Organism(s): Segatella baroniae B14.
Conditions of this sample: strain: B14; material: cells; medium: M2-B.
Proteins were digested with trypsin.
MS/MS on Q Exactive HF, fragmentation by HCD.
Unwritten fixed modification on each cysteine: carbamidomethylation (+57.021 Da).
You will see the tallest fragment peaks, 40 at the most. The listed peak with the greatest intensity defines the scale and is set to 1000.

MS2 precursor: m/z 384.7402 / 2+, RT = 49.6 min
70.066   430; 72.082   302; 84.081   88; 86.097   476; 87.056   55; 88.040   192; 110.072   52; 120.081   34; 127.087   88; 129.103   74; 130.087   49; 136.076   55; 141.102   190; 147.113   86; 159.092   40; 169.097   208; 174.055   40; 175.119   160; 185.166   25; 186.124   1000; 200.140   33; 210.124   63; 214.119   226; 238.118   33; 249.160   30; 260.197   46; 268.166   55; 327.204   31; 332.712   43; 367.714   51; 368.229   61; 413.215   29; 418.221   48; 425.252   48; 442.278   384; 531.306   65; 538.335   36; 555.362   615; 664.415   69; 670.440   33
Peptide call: NVLGPLR
Probability correct: 0.80
Lower-ranked matches: none of these (confidence 0.20)
Peak labels: Imm-P (70.066), Imm-V (72.082), Imm-L/I (86.097), a1 (87.056), y1 (175.119), a2 (186.124), b2 (214.119), int LGP (268.166), b3 (327.204), y3-NH3 (368.229), y4-NH3 (425.252), y4 (442.278), y5-NH3 (538.335), y5 (555.362)